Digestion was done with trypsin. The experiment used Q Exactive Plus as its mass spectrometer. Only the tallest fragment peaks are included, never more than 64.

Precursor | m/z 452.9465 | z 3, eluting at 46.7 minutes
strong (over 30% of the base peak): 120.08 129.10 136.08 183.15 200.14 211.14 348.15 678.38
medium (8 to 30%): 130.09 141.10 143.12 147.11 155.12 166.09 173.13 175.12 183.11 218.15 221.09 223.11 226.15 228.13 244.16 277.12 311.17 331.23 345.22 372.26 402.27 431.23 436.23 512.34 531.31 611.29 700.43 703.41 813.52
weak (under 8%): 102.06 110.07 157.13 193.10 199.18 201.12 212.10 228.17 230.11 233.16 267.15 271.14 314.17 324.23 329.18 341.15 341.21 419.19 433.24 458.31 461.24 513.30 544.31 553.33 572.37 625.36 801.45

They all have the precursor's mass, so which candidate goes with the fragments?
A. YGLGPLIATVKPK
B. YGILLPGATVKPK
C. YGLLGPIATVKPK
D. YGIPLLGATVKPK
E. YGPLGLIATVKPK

D

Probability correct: 0.99
Fragment ions:
129.10 y1-H2O
130.09 y1-NH3
136.08 Imm-Y
147.11 y1
193.10 a2
212.10 GAT-H2O internal
221.09 b2
226.15 y2-H2O
230.11 GAT internal
244.16 y2
324.23 IPL internal
329.18 GATV internal
372.26 y3
431.23 b4
544.31 b5
553.33 PLLGAT internal
572.37 y5
700.43 y7
813.52 y8